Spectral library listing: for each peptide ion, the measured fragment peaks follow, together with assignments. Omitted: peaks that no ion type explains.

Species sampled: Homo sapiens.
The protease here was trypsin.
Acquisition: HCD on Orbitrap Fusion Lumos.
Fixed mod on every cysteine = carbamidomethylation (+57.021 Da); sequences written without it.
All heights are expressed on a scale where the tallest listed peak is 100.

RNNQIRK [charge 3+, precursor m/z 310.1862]
m=271.152;h=100 "b2"
m=84.045;h=100 "imm. Q-NH3"
m=84.081;h=90 "imm. K-NH3"
m=527.330;h=58 "y4-NH3"
m=86.097;h=54 "imm. L/I"
m=87.055;h=47 "imm. N"
m=303.214;h=45 "y2"
m=385.195;h=43 "b3"
m=416.298;h=41 "y3"
m=112.087;h=40 "imm. R-NH3"
m=129.102;h=38 "y1-H2O"
m=243.157;h=30 "a2"
m=254.125;h=30 "b2-NH3"
m=368.168;h=29 "b3-NH3"
m=286.188;h=27 "y2-NH3"
m=130.086;h=24 "y1-NH3"
m=357.200;h=22 "a3"
m=101.071;h=21 "imm. Q"
m=147.113;h=17 "y1"
m=264.169;h=15 "y4-NH3++"
m=496.226;h=13 "b4-NH3"
m=285.204;h=11 "y2-H2O"
m=544.356;h=9 "y4"
m=513.253;h=8 "b4"
m=485.258;h=8 "a4"
m=399.271;h=6 "y3-NH3"
m=398.251;h=6 "internal QIR"
m=184.588;h=6 "b3-NH3++"
m=208.653;h=5 "y3++"
How sure: 99%

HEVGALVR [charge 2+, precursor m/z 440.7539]
m=110.072;h=100 "imm. H"
m=614.399;h=73 "y6"
m=743.441;h=59 "y7"
m=267.109;h=41 "b2"
m=239.114;h=29 "a2"
m=515.331;h=27 "y5"
m=175.119;h=19 "y1"
m=249.099;h=14 "b2-H2O"
m=348.167;h=12 "b3-H2O"
m=257.161;h=5 "y2-NH3"
m=607.320;h=5 "b6"
m=341.219;h=4 "internal VGAL"
m=725.431;h=4 "y7-H2O"
m=366.178;h=4 "b3"
m=494.236;h=3 "b5"
m=86.097;h=3 "imm. L/I"
m=228.135;h=3 "internal VGA"
m=242.150;h=3 "internal GAL"
m=370.245;h=3 "y3-NH3"
m=158.093;h=2 "y1-NH3"
m=458.309;h=2 "y4"
m=387.272;h=2 "y3"
m=597.373;h=2 "y6-NH3"
m=431.749;h=2 "parent-H2O++"
m=274.188;h=2 "y2"
m=357.177;h=2 "internal EVGA"
m=498.304;h=1 "y5-NH3"
m=579.325;h=1 "a6"
m=112.087;h=1 "imm. R-NH3"
How sure: 99%

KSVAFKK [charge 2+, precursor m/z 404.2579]
m=84.081;h=100 "imm. K-NH3"
m=129.102;h=93 "y1-H2O"
m=147.113;h=34 "y1"
m=130.086;h=32 "y1-NH3"
m=679.415;h=26 "y6"
m=72.081;h=9 "imm. V"
m=120.081;h=8 "imm. F"
m=275.208;h=8 "y2"
m=386.241;h=8 "b4"
m=592.384;h=7 "y5"
m=493.315;h=6 "y4"
m=422.277;h=5 "y3"
m=101.107;h=5 "a1"
m=257.198;h=4 "y2-H2O"
m=661.405;h=3 "b6"
m=199.108;h=3 "b2-NH3"
m=216.134;h=3 "b2"
How sure: 99%

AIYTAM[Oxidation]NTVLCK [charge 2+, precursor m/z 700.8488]
m=157.134;h=100 "a2"
m=136.076;h=92 "imm. Y"
m=1053.506;h=63 "y9"
m=185.129;h=55 "b2"
m=952.459;h=53 "y8"
m=307.144;h=52 "y2"
m=147.113;h=51 "y1"
m=420.228;h=42 "y3"
m=1216.569;h=42 "y10"
m=129.102;h=38 "y1-H2O"
m=881.423;h=36 "y7"
m=734.387;h=28 "y6"
m=989.508;h=26 "y9-CH4SO"
m=888.462;h=25 "y8-CH4SO"
m=1152.570;h=23 "y10-CH4SO"
m=519.297;h=18 "y4"
m=348.192;h=13 "b3"
m=130.087;h=13 "y1-NH3"
m=599.783;h=12 "y10-H2O++"
m=476.734;h=11 "y8++"
m=527.258;h=10 "y9++"
m=620.344;h=10 "y5"
How sure: 99%

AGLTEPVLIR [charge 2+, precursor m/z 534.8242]
m=597.414;h=100 "y5"
m=827.506;h=51 "y7"
m=86.097;h=51 "imm. L/I"
m=726.457;h=31 "y6"
m=299.210;h=11 "y5++"
m=175.120;h=10 "y1"
m=242.152;h=9 "b3"
m=197.130;h=9 "internal PV"
m=343.201;h=8 "b4"
m=454.234;h=8 "b5-H2O"
m=325.190;h=8 "b4-H2O"
m=231.099;h=7 "internal TE"
m=215.141;h=7 "internal LT"
m=187.146;h=5 "internal LT-CO"
m=254.152;h=5 "internal GLT-H2O"
m=213.089;h=4 "internal TE-H2O"
m=525.823;h=4 "parent-H2O++"
m=143.119;h=4 "internal GL-CO"
m=203.104;h=4 "internal TE-CO"
m=288.206;h=4 "y2"
m=472.244;h=3 "b5"
m=326.174;h=3 "internal EPV"
m=444.249;h=3 "a5"
m=708.445;h=3 "y6-H2O"
m=490.305;h=3 "y9-H2O++"
m=129.067;h=3 "b2"
m=401.290;h=3 "y3"
m=272.162;h=3 "internal GLT"
m=997.612;h=3 "y9"
m=84.045;h=3 "imm. E-H2O"
m=500.360;h=3 "y4"
m=101.072;h=2 "a2"
m=461.794;h=2 "y8-H2O++"
m=171.114;h=2 "internal GL"
m=169.135;h=2 "internal PV-CO"
m=580.388;h=2 "y5-NH3"
m=102.056;h=2 "imm. E"
m=940.589;h=2 "y8"
m=310.215;h=2 "internal PVL"
m=809.495;h=2 "y7-H2O"
m=384.264;h=1 "y3-NH3"
How sure: 99%